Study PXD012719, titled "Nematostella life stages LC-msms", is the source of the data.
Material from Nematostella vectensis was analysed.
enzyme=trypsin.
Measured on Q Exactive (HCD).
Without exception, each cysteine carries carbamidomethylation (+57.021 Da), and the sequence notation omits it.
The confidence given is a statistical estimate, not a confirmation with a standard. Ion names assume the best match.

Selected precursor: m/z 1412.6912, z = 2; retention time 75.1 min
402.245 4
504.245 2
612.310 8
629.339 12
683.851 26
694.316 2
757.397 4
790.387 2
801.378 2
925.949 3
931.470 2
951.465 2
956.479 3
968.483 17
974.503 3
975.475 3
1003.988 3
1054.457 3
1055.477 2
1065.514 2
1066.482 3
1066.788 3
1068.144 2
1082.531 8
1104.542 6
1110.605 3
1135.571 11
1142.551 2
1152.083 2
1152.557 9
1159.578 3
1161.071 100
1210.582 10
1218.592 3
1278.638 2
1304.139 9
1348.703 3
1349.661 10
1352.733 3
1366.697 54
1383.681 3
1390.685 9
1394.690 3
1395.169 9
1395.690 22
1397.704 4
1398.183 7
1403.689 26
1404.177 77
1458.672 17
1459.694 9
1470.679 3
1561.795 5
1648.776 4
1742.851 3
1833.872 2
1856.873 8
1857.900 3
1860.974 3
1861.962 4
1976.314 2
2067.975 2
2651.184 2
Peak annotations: 629.339 y5; 757.397 y6 +Q; 968.483 y8 +PN; 1082.531 y9 +N; 1366.697 y12 +AGR; 925.949 y17++; 975.475 y18++ +V; 1003.988 y19++ +G; 1104.542 y21++ +NS; 1161.071 y22++ +L; 1218.592 y23++ +D; 504.245 b5; 974.503 b10; 1159.578 b12 +GQ; 1458.672 b15 +SPD; 1742.851 b18 +AGR; 1856.873 b19 +N; 2067.975 b21 +PN; 612.310 y5-NH3; 951.465 y8-NH3; 1065.514 y9-NH3; 1278.638 y11-NH3; 1348.703 y12-H2O; 1349.661 y12-NH3; 1648.776 y15-NH3; 1833.872 y17-NH3; 1152.083 y22-H2O++; 1152.557 y22-NH3++; 801.378 b8-NH3; 956.479 b10-H2O; 1142.551 b12-NH3; 1403.689 precursor-H2O++; 1404.177 precursor-NH3++
Best hit: FAGLDLNSGVGQSPDAGRNPNQPTQQR
Reliability: 90%
Runners-up: none
Mass error: +1.1 ppm
Share of listed intensity explained: 70%
Cleavages seen: 12 of 26
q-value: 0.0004
Organism: Nematostella vectensis
Measured neutral mass: 2823.368 Da